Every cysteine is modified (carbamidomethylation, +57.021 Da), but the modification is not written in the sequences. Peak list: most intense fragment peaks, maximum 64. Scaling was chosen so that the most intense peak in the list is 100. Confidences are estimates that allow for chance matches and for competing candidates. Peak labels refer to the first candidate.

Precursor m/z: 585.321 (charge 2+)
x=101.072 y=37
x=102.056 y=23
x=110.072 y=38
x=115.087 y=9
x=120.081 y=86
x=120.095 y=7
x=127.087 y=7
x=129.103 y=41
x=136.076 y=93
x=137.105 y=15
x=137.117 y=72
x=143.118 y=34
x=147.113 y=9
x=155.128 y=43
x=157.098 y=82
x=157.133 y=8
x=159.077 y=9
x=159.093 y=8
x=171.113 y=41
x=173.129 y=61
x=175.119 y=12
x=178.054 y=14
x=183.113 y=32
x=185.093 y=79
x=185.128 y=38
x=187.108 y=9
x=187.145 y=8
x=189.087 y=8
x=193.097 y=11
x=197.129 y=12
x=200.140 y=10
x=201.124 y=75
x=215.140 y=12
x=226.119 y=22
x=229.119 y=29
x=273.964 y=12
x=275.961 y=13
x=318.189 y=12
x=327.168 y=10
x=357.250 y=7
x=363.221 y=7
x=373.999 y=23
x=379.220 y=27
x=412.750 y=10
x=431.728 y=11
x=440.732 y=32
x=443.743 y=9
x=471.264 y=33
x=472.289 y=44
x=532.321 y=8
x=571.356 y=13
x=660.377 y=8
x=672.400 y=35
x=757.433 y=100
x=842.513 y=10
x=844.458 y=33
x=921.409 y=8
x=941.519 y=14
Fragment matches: 155.13: y1 +K[Label:13C(6)15N(2)]; 318.19: y2 +Y; 532.32: y4 +TI; 660.38: y5 +Q; 757.43: y6 +P; 379.22: y6++; 844.46: y7 +S; 941.52: y8 +P; 471.26: y8++; 229.12: b2 +LD; 137.12: y1-H2O; 201.12: a2; 327.17: internal-PQT; 101.07: imm. Q; 136.08: imm. Y
Suggested sequence: LDPSPQTIYK[Label:13C(6)15N(2)]
Reliability: almost certain, 99%
Formula: C47[13C]6H84N10[15N]2O17 | Bond coverage: 7 of 9 | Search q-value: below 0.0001 | Protein: Eukaryotic translation initiation factor 4 gamma 2 (EIF4G2, P78344) | Position in protein: 743-752 | Stretches of unproven order: L1-D2, T7-I8

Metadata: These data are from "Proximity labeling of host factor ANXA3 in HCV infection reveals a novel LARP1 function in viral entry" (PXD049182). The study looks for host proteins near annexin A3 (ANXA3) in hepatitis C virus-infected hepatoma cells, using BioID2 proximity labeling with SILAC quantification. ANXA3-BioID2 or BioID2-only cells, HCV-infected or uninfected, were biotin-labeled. Conditions of this sample: organism: Homo sapiens; hepatitis C virus; strain: Huh7.5; material: cell lysate streptavidin pull-down; extract: biotinylated proteins, streptavidin enrichment, in-gel trypsin digest. Digest: trypsin. Instrument: Q Exactive; fragmentation: HCD.